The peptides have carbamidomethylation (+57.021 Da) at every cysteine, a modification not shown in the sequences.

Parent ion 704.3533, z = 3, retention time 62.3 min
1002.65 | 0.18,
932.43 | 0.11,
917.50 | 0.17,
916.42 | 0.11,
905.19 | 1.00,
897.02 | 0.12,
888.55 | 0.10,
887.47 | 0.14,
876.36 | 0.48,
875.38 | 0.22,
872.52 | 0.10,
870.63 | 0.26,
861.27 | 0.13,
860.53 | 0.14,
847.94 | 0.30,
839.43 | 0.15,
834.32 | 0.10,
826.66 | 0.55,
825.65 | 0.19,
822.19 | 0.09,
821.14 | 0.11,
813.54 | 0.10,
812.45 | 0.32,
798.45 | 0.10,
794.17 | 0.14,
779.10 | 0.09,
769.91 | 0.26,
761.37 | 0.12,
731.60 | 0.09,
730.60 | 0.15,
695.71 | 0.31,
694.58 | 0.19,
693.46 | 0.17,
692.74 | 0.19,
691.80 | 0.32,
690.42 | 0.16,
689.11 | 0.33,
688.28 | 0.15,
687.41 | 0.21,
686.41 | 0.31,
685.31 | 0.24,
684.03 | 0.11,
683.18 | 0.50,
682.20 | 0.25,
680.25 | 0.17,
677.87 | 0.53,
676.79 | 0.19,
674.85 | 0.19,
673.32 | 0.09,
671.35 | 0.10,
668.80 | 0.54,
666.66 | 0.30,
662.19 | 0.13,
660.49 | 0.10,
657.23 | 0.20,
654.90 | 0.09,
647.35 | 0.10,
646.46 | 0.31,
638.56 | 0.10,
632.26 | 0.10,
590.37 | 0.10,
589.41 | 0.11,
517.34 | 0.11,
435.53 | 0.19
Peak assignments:
* 517.34 = y4
* 646.46 = y5
* 647.35 = y5 isotope
* 666.66 = y11++
* 676.79 = b11++
* 812.45 = y13++
* 847.94 = y14++
* 887.47 = y7
* 888.55 = y7 isotope
* 905.19 = y15++ or b15++
* 1002.65 = y8
Assignment: MK[Carbamyl]NAYEESLDQLETLKR (60%) or [Carbamyl]-MKNAYEESLDQLETLKR (25%)
From protein: Myosin-2 (Myh2, G3UW82); Residues: 1491-1507; Protein's organism: Mus musculus; Observed mass: 2110.038 Da

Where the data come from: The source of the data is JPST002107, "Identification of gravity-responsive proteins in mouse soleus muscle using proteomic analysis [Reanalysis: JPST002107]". Organism(s): Mus musculus. Proteomic study of mouse soleus muscle under altered gravity (spaceflight, hypergravity and hindlimb unloading) to find gravity-responsive proteins linked to muscle and bone loss. Muscles from male C57BL/6J mice were analysed against matched controls, and soluble and insoluble protein fractions appear to have been measured separately. Protease used: trypsin. Which instrument? LTQ Orbitrap Elite. The fragment scans are low resolution (about ±0.5 m/z).